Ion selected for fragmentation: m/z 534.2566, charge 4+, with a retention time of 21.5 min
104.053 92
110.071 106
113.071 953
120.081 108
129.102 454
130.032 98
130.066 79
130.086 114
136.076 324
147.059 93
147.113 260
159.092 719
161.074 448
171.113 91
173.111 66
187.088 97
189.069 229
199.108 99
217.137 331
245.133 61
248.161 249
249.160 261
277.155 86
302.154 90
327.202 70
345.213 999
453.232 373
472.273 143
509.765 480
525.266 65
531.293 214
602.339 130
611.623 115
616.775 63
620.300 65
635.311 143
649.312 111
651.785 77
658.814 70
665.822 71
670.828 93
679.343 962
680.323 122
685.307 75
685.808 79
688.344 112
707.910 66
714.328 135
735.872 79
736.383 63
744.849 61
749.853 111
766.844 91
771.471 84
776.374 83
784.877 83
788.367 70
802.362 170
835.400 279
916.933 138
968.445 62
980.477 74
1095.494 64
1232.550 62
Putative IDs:
1) GMIYTAKHHDGFC[+71.0371]AWPTK (75%)
Precursor neutral mass: 2132.997 Da
Annotated peaks: 104.05: M immonium, 110.07: H immonium, 120.08: F immonium, 129.10: y1-H2O, 130.09: y1-NH3, 136.08: Y immonium, 147.11: y1, 159.09: W immonium, 161.07: a2, 171.11: int(PT-CO), 173.11: y3++, 189.07: b2, 199.11: int(PT), 217.14: int(MI-CO), 245.13: int(MI), 248.16: y2, 249.16: int(IY-CO), 277.16: int(IY), 302.15: b3, 327.20: y3-H2O, 345.21: y3, 531.29: y4, 611.62: y15+++, 616.78: y10++, 649.31: y16+++, 685.31: y11++, 685.81: y11++ isotope, 766.84: b13++, 776.37: y6, 784.88: y13++, 802.36: b14++, 835.40: y14++, 916.93: y15++, 1095.49: y9, 1232.55: y10

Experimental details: This sample is of Akkermansia muciniphila ATCC BAA-835 origin. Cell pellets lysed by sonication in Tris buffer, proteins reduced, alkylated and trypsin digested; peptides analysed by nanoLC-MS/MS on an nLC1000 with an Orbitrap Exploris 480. Sample conditions: strain: MucT (ATCC BAA-835); material: cells; medium: basal medium; treatment: vehicle control; time: 21 h. Proteins were cut into peptides with trypsin. The peptide ions were fragmented by HCD; the mass spectrometer was Orbitrap Exploris 480.